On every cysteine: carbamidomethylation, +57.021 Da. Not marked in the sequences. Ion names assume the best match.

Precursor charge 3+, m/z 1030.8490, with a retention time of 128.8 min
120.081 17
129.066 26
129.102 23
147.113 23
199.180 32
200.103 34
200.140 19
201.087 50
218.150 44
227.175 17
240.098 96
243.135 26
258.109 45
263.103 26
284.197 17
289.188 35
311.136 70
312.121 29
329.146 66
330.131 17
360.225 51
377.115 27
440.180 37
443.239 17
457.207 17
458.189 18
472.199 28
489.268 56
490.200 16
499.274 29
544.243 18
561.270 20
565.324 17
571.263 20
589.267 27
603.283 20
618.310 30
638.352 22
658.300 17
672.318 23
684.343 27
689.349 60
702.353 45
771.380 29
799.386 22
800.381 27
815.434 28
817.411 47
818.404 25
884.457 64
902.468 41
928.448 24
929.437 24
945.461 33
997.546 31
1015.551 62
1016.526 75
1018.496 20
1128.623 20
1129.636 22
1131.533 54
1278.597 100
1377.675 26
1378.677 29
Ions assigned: y1 (147.113); y2 (218.150); y3 (289.188); y4 (360.225); y5 (489.268); y6 (618.310); y7 (689.349); y8 (817.411); y9 (945.461); y11 (1131.533); y12 (1278.597); y13 (1377.675); b2 (227.175); b3 (284.197); b6 (603.283); b7 (702.353); b8 (815.434); b9 (902.468); b10 (1015.551); b11 (1128.623); y1-H2O (129.102); y2-H2O (200.140); y7-NH3 (672.318); y8-NH3 (800.381); y9-NH3 (928.448); b7-CH4SO (638.352); b7-H2O (684.343); b9-H2O (884.457); b10-H2O (997.546); a2 (199.180); int. QA (200.103); int. AE (201.087); int. EQ-H2O (240.098); int. IE (243.135); int. EQ (258.109); int. FD (263.103); int. EQA-H2O (311.136); int. AEE-H2O (312.121); int. EQA (329.146); int. AEE (330.131); int. GM[Oxidation]GD (377.115); int. QAEQ (457.207); int. EQAE (458.189); imm. F (120.081); b11 iso1 (1129.636); y13 iso1 (1378.677)
Possible peptides:
#1 ILGM[Oxidation]GDVLSLIEQAEQVFDAQQAEEAAAK (prob. 0.99)
Chemical formula: C133H216N34O48S | Calculated mass: 3089.5227 Da | Bond coverage: 20 of 28 | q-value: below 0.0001 | Source protein: Signal recognition particle protein (ffh, P9WGD7) | Protein's organism: Mycobacterium tuberculosis | Measured neutral mass: 3089.525 Da

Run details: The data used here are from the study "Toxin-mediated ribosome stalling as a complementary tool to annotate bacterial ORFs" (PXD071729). Organism: Mycobacterium tuberculosis H37Rv. enzyme=trypsin. The instrument used was Orbitrap Eclipse.